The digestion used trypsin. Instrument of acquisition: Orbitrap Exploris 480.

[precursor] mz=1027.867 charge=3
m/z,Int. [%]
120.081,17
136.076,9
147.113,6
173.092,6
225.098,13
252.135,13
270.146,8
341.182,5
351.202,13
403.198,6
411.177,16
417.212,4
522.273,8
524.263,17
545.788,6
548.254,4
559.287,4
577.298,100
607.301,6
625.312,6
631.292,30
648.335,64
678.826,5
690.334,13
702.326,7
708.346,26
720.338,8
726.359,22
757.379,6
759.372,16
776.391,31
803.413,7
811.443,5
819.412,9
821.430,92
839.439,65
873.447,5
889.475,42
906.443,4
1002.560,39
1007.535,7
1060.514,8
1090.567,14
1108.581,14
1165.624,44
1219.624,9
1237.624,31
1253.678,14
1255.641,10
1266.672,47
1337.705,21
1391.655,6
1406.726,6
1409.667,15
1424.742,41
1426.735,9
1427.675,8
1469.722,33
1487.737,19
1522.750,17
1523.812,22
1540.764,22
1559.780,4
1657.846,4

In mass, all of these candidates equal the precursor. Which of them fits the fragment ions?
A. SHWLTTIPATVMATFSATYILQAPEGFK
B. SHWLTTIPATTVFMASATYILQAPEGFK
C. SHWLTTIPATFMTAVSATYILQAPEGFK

Candidate C. Series b and y, matched ions: 20 for A, 20 for B and 23 for C.

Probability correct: 99%
Marked peaks: y5 577.298; b7-H2O 821.430; b7 839.439; y6 648.335; y11 1266.672; y10 1165.624; y8 889.475; y13 1424.742; y9 1002.560; b13-H2O 1469.722; y7 776.391; b11-H2O 1237.624; b6-H2O 708.346; b6 726.359; y14 1523.812; b14-H2O 1540.764; y12 1337.705; b13 1487.737; b4 524.263; immonium F 120.081; b3 411.177; y7-NH3 759.372; b10 1108.581; b10-H2O 1090.567; internal PAT-H2O 252.135; y3 351.202; b2 225.098; b11 1255.641; immonium Y 136.076; internal PAT 270.146; b9 1007.535; b5-H2O 607.301; internal MTAV 403.198; y13-H2O 1406.726; b10-H2O 2+ 545.788; y1 147.113; b5 625.312; internal AT 173.092; a7 811.443; b15 1657.846; internal PATFM 548.254; internal PATF 417.212; y5-H2O 559.287